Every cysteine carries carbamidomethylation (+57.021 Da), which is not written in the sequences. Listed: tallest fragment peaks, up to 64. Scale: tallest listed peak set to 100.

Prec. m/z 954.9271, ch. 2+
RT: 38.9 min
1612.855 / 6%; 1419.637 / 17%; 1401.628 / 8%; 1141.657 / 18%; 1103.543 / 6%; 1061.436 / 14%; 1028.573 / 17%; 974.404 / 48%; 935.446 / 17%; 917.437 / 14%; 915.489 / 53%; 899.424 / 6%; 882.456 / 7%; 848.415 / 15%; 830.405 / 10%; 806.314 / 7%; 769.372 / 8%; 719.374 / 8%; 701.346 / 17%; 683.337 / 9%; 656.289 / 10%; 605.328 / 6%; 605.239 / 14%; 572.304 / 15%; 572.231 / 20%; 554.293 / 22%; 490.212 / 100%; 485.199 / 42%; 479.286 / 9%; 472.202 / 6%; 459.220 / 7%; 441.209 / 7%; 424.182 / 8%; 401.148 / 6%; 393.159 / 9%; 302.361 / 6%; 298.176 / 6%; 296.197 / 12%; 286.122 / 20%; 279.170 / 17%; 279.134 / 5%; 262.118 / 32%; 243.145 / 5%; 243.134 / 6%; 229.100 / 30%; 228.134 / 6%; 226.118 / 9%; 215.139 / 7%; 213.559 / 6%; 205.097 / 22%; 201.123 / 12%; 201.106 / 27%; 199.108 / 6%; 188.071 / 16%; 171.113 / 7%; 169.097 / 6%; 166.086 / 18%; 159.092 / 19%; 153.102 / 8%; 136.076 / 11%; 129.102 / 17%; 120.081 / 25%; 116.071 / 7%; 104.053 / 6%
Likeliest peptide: ESNKLEFSPASNDPMGW
Confidence in the match: low, 50%
Next best: ESNKIEFSPASNDPMGW (low, 50%)
Precursor neutral mass: 1907.840 Da
Assigned peaks (top candidate):
1612.855 / 6% ?; 1419.637 / 17% b13; 1401.628 / 8% b13-18; 1141.657 / 18% ?; 1103.543 / 6% b10; 1061.436 / 14% y10; 1028.573 / 17% ?; 974.404 / 48% y9; 935.446 / 17% b8; 917.437 / 14% b8-18; 915.489 / 53% ?; 899.424 / 6% ?; 882.456 / 7% ?; 848.415 / 15% b7; 830.405 / 10% b7-18; 806.314 / 7% y7; 769.372 / 8% ?; 719.374 / 8% ?; 701.346 / 17% b6; 683.337 / 9% b6-18; 656.289 / 10% ?; 605.328 / 6% ?; 605.239 / 14% y5; 572.304 / 15% b5; 572.231 / 20% ?; 554.293 / 22% b5-18; 490.212 / 100% y4; 485.199 / 42% internal PASND; 479.286 / 9% ?; 472.202 / 6% y4-18; 459.220 / 7% b4; 441.209 / 7% b4-18; 424.182 / 8% ?; 401.148 / 6% internal DPMG; 393.159 / 9% y3; 302.361 / 6% ?; 298.176 / 6% ?; 296.197 / 12% ?; 286.122 / 20% internal PMG; 279.170 / 17% ?; 279.134 / 5% ?; 262.118 / 32% y2; 243.145 / 5% internal NK; 243.134 / 6% internal LE; 229.100 / 30% internal PM; 228.134 / 6% ?; 226.118 / 9% ?; 215.139 / 7% internal LE-28; 213.559 / 6% ?; 205.097 / 22% y1; 201.123 / 12% ?; 201.106 / 27% internal PM-28; 199.108 / 6% ?; 188.071 / 16% ?; 171.113 / 7% ?; 169.097 / 6% internal PA; 166.086 / 18% ?; 159.092 / 19% immonium W; 153.102 / 8% ?; 136.076 / 11% ?; 129.102 / 17% ?; 120.081 / 25% immonium F; 116.071 / 7% ?; 104.053 / 6% immonium M

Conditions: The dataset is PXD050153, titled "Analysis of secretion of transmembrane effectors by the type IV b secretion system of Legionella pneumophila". Material from Legionella pneumophila was analysed. Proteins were cut into peptides with trypsin. Fragment spectra were generated by HCD and measured on Q Exactive.